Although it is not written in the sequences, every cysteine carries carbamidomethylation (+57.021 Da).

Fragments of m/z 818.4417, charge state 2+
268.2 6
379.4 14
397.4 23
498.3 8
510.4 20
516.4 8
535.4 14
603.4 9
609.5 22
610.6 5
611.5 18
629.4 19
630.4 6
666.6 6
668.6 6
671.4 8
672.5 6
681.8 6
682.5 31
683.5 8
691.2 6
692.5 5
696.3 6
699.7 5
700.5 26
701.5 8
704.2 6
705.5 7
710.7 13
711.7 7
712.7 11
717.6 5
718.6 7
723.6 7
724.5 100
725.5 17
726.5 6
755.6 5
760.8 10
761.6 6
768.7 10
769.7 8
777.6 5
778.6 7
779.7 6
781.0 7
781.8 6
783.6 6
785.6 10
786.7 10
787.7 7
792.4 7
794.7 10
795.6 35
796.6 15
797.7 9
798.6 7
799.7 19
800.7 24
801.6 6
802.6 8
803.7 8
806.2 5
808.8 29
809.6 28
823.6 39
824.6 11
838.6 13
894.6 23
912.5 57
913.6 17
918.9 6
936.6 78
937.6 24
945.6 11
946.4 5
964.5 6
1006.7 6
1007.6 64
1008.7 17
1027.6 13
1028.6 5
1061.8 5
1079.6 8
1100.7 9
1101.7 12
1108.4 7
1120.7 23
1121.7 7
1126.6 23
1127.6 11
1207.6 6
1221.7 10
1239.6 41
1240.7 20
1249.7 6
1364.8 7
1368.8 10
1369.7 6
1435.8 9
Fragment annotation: 724.5 y(6)+, 936.6 y(8)+, 1007.6 y(9)+, 912.5 b(9)+, 1239.6 b(12)+, 823.6 y(7)+, 795.6 b(8)-H2O+, 682.5 b(7)-H2O+, 700.5 b(7)+, 937.6 y(8)+ 13C, 1126.6 b(11)+, 397.4 y(3)+, 1120.7 y(10)+, 894.6 b(9)-H2O+, 609.5 y(5)+, 510.4 y(4)+, 1240.7 b(12)+ 13C, 629.4 b(6)+, 611.5 b(6)-H2O+, 1008.7 y(9)+ 13C, 725.5 y(6)+ 13C, 913.6 b(9)+ 13C, 796.6 b(8)-H2O+ 13C, 1027.6 b(10)+, 824.6 y(7)+ 13C, 1127.6 b(11)+ 13C, 1221.7 b(12)-H2O+, 1368.8 b(13)+, 1435.8 y(13)+, 683.5 b(7)-H2O+ 13C, 701.5 b(7)+ 13C, 498.3 b(5)-H2O+, 516.4 b(5)+, 1121.7 y(10)+ 13C, 1364.8 y(12)+, 718.6 y(13)++, 1249.7 y(11)+, 630.4 b(6)+ 13C, 268.2 y(2)+, 1369.7 b(13)+ 13C, 1028.6 b(10)+ 13C, 610.6 y(5)+ 13C
Leading candidate: SLADELALVDVLEDK[Label:13C(6)] [high, 99%]
Molecular formula: C65[13C]6H120N16O27
Theoretical neutral mass: 1634.8710 Da
Mass error: -1.3 ppm
Explained intensity: 64%
Protein's organism: Homo sapiens
Measured neutral mass: 1634.869 Da

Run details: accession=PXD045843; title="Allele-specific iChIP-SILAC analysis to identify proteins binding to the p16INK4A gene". The material is from Homo sapiens. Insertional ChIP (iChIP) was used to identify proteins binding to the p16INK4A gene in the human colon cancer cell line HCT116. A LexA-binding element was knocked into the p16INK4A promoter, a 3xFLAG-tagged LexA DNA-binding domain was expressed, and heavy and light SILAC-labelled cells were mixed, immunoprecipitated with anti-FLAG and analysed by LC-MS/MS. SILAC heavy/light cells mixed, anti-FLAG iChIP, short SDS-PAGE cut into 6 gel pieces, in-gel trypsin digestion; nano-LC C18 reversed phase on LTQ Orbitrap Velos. Conditions of this sample: strain: HCT116; material: cells; treatment: anti-FLAG immunoprecipitation (iChIP of p16INK4A locus). The protease here was trypsin. The instrument was LTQ Orbitrap Velos, and the fragmentation method was CID. Fragments were measured at unit resolution, so match them within 0.5 m/z.